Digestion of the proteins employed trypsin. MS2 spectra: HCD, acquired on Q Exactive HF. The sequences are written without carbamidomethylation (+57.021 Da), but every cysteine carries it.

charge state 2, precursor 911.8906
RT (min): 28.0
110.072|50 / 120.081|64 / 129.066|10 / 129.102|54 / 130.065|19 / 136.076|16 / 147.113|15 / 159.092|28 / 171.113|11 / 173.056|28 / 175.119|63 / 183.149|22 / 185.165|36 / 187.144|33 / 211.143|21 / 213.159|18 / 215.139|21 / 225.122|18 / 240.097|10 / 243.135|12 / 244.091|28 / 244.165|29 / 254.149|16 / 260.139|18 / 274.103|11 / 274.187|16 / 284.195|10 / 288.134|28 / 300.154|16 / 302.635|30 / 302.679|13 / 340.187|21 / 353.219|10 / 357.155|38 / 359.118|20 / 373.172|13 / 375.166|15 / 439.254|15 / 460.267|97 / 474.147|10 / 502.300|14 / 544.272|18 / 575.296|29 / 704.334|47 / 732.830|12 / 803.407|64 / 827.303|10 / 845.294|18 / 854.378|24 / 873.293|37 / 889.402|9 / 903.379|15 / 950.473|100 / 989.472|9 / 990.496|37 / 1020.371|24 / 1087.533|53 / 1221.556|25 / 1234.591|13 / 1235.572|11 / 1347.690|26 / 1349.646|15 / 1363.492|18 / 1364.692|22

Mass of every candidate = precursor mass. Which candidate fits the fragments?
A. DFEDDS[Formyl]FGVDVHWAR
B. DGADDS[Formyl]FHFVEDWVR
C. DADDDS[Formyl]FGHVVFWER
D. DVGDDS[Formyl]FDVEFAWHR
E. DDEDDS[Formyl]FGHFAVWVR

B
Ion types: b and y; matched: 2 for A, 20 for B, 2 for C, 2 for D and 5 for E.

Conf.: probable
Fragment assignments: 950.47 (y7), 460.27 (y3), 803.41 (y6), 120.08 (imm F), 175.12 (y1), 1087.53 (y8), 110.07 (imm H), 704.33 (y5), 873.29 (b8), 575.30 (y4), 244.09 (b3), 159.09 (imm W), 173.06 (b2), 1020.37 (b9), 854.38 (y14^2+), 359.12 (b4), 544.27 (y8^2+), 1363.49 (b12), 274.19 (y2), 1349.65 (y10), 903.38 (precursor-NH3^2+), 1234.59 (y9), 732.83 (y11^2+), 129.07 (internal-GA), 474.15 (b5)